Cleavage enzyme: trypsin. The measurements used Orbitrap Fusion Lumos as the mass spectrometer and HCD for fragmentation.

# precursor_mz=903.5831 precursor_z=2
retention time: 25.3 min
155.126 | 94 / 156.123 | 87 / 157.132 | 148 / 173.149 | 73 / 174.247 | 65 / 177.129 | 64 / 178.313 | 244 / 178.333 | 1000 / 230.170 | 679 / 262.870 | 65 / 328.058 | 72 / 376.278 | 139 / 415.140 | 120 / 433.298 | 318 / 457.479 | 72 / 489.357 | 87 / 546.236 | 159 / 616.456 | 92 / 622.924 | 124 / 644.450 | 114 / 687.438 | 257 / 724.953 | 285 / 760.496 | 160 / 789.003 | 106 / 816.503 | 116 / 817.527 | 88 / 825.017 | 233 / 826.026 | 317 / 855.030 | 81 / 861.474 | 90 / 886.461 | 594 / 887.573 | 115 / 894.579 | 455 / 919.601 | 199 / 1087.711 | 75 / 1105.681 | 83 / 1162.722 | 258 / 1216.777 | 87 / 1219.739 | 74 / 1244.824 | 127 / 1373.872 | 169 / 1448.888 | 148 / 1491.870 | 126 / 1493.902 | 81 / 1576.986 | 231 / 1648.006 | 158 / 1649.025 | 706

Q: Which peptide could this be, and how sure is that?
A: [TMT6plex]-GK[TMT6plex]GSVK[TMT6plex]EGK[TMT6plex] (almost certain)

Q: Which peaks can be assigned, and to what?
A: {"230.170": "tag ion", "376.278": "y1", "433.298": "y2", "616.456": "a2", "622.924": "b6++", "644.450": "b2", "687.438": "b7++", "760.496": "y8++", "887.573": "b5", "894.579": "prec-H2O++", "919.601": "y4", "1162.722": "y7", "1244.824": "b6", "1373.872": "b7"}

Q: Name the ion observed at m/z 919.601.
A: m/z 919.601, ion y4, the last 4 residues (KEGK), charge 1+.

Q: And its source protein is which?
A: Splicing factor 1 (SF1, Q15637), residues 179 to 187.

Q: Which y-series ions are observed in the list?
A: y1, y2, y4, y7 and y8.

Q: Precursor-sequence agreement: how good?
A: Calc. m/z 903.5846, error -1.6 ppm.